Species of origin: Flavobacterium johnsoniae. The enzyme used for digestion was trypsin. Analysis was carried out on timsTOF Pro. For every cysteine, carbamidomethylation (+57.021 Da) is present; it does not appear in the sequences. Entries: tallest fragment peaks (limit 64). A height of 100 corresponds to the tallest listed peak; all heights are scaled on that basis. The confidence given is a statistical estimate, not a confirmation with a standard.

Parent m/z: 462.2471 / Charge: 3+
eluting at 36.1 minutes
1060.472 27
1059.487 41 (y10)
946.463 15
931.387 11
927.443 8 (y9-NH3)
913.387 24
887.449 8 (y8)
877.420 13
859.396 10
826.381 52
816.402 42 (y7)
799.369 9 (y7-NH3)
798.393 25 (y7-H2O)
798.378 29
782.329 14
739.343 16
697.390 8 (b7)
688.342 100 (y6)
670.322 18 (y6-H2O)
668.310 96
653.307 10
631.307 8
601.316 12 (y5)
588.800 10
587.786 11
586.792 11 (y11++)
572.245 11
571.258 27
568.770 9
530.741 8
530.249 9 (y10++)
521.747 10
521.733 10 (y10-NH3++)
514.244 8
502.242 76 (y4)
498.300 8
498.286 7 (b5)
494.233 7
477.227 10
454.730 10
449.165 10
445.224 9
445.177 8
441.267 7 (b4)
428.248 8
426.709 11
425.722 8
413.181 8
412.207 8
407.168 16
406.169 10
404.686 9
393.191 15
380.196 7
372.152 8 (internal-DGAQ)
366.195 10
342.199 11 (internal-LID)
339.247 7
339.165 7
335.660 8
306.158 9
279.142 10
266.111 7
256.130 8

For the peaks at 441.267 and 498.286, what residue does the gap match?
Subtraction gives 57.019, which matches the residue mass of glycine (G) (57.021).

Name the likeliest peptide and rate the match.
- VLIDGAQSVSHMK | 99%